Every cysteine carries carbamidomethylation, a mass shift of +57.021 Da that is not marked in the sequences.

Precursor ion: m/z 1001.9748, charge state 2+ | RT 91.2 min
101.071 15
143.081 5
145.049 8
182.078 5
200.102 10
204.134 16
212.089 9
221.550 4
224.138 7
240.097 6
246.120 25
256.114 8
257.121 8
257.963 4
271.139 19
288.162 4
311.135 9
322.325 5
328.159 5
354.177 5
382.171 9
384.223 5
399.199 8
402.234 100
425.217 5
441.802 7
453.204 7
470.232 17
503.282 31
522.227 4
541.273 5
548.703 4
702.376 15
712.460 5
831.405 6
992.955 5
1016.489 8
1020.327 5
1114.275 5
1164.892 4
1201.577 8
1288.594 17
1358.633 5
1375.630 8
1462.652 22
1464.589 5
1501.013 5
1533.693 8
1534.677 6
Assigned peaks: y2 at 204.134, y4 at 402.234, y5 at 503.282, y7 at 702.376, y8 at 831.405, y10 at 1016.489, y12 at 1201.577, y13 at 1288.594, y14 at 1375.630, y15 at 1462.652, y16 at 1533.693, b2 at 143.081, b3 at 271.139, b4 at 399.199, b5 at 470.232, b6 at 541.273, y4-H2O at 384.223, y14-NH3 at 1358.633, b4-NH3 at 382.171, b5-NH3 at 453.204, prec-H2O++ at 992.955, internal AQ at 200.102, internal QQ at 257.121, internal AQQ at 328.159, imm. Q at 101.071
First choice: AAQQAASSSGQGQQ[Deamidated]AQTPTGK - likely, 80%; else AAQQAASSSGQGQ[Deamidated]QAQTPTGK - unlikely, 15%
Organism: Homo sapiens

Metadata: Derived from Homo sapiens. Sample conditions: extract: multidrug inhibitor bead kinase enrichment; method: 2 m monolithic silica-C18 column, Q Exactive. Digestion protease: trypsin. Fragment ions were generated by HCD.